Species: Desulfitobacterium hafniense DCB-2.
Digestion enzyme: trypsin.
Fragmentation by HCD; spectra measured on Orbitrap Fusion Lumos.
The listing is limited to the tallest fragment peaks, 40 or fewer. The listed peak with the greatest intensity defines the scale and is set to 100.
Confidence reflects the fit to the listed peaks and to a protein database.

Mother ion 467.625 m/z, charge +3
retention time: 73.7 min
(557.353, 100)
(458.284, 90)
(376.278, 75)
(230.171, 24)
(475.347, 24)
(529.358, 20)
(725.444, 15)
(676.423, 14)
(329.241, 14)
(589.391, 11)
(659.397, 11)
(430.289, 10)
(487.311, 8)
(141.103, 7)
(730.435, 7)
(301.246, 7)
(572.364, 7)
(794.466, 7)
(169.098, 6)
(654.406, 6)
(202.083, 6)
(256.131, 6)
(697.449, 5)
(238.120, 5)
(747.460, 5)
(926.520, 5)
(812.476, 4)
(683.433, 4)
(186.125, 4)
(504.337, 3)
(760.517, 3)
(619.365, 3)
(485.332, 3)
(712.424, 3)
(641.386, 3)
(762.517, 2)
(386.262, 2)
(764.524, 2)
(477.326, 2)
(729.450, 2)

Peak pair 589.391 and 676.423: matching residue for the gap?
The gap equals 87.032 and corresponds to serine (S), which has a residue mass of 87.032.

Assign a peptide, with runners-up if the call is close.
{"[TMT6plex]-VEVPASNVK[TMT6plex]": "almost certain, 99%"}

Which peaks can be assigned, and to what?
141.103 (int PA-28); 169.098 (int PA); 202.083 (int SN); 230.171 (intact tag); 238.120 (int PAS-18); 256.131 (int PAS); 301.246 (a1); 329.241 (b1); 376.278 (y1); 430.289 (a2); 458.284 (b2); 475.347 (y2); 529.358 (a3); 557.353 (b3); 572.364 (y3-17); 589.391 (y3); 654.406 (b4); 659.397 (y4-17); 676.423 (y4); 697.449 (a5); 725.444 (b5); 729.450 (y5-18); 730.435 (y5-17); 747.460 (y5); 794.466 (b6-18); 812.476 (b6); 926.520 (b7)

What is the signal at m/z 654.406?
mz=654.406; ion=b4; description=the first 4 residues (VEVP), charge 1+

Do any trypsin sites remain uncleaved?
No.

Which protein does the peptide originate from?
Small ribosomal subunit protein uS8 (rpsH, B8G1Y0), residues 25 to 33.

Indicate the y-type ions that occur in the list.
y1, y2, y3, y4 and y5.